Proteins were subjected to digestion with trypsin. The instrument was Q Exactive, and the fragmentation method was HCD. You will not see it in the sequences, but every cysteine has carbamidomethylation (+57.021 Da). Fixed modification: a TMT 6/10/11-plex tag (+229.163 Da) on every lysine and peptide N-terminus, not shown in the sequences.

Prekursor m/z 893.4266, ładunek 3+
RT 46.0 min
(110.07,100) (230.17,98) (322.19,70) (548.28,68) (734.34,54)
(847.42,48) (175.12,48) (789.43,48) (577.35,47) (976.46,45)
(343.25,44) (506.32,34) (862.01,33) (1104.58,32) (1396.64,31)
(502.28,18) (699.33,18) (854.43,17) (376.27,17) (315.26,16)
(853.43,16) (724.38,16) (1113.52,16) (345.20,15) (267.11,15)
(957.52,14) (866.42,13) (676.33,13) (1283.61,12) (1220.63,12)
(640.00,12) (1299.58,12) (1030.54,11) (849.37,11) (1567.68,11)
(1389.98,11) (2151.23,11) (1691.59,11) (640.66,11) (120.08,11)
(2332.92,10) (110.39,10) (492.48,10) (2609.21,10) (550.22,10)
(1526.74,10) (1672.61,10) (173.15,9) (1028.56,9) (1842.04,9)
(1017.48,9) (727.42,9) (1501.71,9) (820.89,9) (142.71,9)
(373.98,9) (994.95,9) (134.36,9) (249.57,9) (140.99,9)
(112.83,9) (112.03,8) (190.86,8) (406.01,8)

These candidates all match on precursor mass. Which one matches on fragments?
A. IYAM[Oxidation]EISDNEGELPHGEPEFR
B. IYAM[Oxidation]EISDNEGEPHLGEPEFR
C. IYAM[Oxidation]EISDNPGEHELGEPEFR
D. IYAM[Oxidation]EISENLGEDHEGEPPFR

Select C (IYAM[Oxidation]EISDNPGEHELGEPEFR). Looking at matched b and y ions, we get 10 for A, 11 for B, 14 for C and 8 for D.

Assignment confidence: very strong
Annotated peaks:
110.07 imm. H
120.08 imm. F
175.12 y1
230.17 whole tag
267.11 internal EH
315.26 a1
322.19 y2
343.25 b1
506.32 b2
548.28 y4
550.22 internal PGEHE
577.35 b3
724.38 b4
734.34 y6
789.43 b5-CH4SO
847.42 y7
853.43 b5
854.43 b5 13C
976.46 y8
1104.58 b8-CH4SO
1113.52 y9
1299.58 y11
1396.64 y12